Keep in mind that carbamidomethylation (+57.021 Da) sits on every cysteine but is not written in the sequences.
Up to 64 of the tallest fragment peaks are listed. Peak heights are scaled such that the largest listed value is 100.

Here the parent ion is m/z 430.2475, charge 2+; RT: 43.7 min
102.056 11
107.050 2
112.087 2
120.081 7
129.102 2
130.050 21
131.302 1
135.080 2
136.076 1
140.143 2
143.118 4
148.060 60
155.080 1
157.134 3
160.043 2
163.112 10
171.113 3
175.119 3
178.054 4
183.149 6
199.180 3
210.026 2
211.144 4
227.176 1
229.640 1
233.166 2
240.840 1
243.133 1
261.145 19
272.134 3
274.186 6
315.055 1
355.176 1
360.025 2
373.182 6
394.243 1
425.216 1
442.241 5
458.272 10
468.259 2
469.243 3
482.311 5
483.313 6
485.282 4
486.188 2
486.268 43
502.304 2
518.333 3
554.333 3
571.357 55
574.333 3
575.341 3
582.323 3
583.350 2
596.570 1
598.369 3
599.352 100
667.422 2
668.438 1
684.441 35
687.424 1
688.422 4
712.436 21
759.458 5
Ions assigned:
- y1, 148.06
- y2, 261.15
- b2, 272.13
- b3, 373.18
- b4, 486.27
- b5, 599.35
- b6, 712.44
- y1-18, 130.05
- y2-18, 243.13
- b3-18, 355.18
- b4-18, 468.26
- b4-17, 469.24
- b5-17, 582.32
- a4, 458.27
- a5, 571.36
- a6, 684.44
- int. LL-28, 199.18
- int. LL, 227.18
- imm. E, 102.06
- imm. R-17, 112.09
Ranked matches:
#1 RDTLLLE (prob. 0.98)
Chemical formula: C37H66N10O13; Matched intensity: 76%; Cleavages seen: 5 of 6; Specificity: one end was not made by the enzyme; Order not shown by the fragments: R1-D2

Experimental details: The protein sample was treated with trypsin for digestion. MS instrument: Q Exactive | fragmentation: HCD.